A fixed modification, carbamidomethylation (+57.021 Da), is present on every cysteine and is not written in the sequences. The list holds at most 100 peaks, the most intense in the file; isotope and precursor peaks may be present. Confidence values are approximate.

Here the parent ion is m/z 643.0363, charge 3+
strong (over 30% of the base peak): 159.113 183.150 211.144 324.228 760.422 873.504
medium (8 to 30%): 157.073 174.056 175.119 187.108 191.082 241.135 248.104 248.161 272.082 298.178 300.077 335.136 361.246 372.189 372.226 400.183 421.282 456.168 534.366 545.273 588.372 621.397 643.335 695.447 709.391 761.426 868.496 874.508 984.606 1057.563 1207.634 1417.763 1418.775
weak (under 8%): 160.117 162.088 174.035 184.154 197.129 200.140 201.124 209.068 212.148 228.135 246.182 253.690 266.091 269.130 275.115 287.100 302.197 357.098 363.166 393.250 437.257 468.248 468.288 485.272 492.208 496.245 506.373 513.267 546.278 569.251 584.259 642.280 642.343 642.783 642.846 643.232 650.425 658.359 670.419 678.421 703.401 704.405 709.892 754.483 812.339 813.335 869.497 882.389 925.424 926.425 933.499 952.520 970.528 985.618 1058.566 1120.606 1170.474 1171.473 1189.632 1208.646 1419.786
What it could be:
- SVPILPISGW(+3.99)LGDNLITK (90%)
PTMs: oxidation to kynurenine on W10 | Calculated mass: 1926.0826 Da | Precursor error: +2.3 ppm | Bonds covered: 10 of 17 | Observed mass: 1926.087 Da
What each peak is:
ion	m/z
a2	159.113
a2 13C	160.117
b2	187.108
y2	248.161
int. GDN	287.100
int. PIS	298.178
int. PIL	324.228
int. SGW(+3.99)	335.136
y3	361.246
int. LGDN	400.183
int. PILP	421.282
y8 2+	437.257
int. PILPI	534.366
int. PISGW(+3.99)	545.273
int. PISGW(+3.99) 13C	546.278
y5	588.372
int. PILPIS	621.397
int. PISGW(+3.99)L	658.359
y6	703.401
y6 13C	704.405
y13 2+	709.391
y13 2+ 13C	709.892
y7	760.422
y7 13C	761.426
y8	873.504
y8 13C	874.508
y10	1120.606
y11-H2O	1189.632
y11	1207.634
y11 13C	1208.646
y13	1417.763
y13 13C	1418.775
y13 13C2	1419.786

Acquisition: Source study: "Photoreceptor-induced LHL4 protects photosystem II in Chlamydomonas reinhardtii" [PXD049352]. The analysed material came from Chlamydomonas reinhardtii. The study examines how the LHC-like protein LHL4, induced by UV-B and blue light photoreceptor signalling in Chlamydomonas reinhardtii, protects photosystem II under light stress. Crosslinking mass spectrometry was applied to LHL4-containing blue native gel bands from thylakoids to map its interaction with monomeric photosystem II core complexes. Protease for the digest: trypsin. Acquisition was done on Orbitrap Exploris 480.